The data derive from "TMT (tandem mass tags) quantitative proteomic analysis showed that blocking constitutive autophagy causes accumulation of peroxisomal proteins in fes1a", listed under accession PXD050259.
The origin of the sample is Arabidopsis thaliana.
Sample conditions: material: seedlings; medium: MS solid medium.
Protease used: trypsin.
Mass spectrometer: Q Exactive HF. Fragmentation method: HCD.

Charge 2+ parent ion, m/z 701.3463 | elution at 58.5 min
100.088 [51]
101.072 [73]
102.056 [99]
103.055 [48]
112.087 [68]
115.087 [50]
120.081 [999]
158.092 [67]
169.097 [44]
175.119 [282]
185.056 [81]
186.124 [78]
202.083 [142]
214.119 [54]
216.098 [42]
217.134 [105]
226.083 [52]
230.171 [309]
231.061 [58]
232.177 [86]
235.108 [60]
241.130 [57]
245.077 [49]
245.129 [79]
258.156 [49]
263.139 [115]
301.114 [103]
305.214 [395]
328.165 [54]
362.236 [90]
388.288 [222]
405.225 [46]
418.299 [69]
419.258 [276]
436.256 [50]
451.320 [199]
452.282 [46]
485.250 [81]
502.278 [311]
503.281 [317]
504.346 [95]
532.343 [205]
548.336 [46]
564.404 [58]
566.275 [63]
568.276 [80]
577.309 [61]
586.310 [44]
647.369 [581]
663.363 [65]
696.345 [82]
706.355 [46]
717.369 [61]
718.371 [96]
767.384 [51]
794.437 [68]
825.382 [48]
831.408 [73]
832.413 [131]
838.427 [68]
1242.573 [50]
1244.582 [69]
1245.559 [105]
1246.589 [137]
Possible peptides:
  [TMTpro]-MMEEASRPF (strong)
Calculated monoisotopic mass: 1400.6753 Da; Error: +2.0 ppm; Intensity explained: 26%; Bond coverage: 4 of 8; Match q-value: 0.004
Peak identities:
102.056,imm(E)
112.087,imm(R-NH3)
120.081,imm(F)
245.129,y4-NH3 2+
263.139,y2
305.214,whole tag
436.256,b1
577.309,y5
696.345,b3
706.355,y6
825.382,b4